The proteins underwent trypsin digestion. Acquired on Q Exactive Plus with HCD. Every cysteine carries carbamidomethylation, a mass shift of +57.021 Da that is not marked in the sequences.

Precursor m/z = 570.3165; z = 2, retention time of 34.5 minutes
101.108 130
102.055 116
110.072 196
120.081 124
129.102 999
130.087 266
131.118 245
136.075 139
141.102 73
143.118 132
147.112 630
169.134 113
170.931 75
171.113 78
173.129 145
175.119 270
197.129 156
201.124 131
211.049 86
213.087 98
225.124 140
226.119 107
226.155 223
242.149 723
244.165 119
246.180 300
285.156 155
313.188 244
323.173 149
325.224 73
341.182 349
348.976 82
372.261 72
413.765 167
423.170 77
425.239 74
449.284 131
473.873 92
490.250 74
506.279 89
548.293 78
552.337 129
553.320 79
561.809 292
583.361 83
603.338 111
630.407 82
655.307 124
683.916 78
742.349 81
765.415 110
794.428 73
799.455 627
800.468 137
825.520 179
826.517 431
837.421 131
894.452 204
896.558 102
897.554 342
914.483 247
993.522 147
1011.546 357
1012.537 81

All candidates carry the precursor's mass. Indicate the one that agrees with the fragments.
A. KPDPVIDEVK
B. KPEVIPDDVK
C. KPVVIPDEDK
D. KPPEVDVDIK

A. Matching the b and y ions to the spectrum gives 13 for A, 8 for B, 7 for C and 7 for D.

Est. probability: 99%
Peak annotations:
a1+: 101.108
imm E: 102.055
y1-H2O+: 129.102
y1-NH3+: 130.087
y1+: 147.112
b2+: 226.155
y2+: 246.180
a3+: 313.188
b3-H2O+: 323.173
b3+: 341.182
DPVI internal: 425.239
y4+: 490.250
y9++: 506.279
prec-NH3++: 561.809
y5+: 603.338
b7+: 765.415
y7+: 799.455
b8+: 894.452
y8+: 914.483
b9+: 993.522
y9+: 1011.546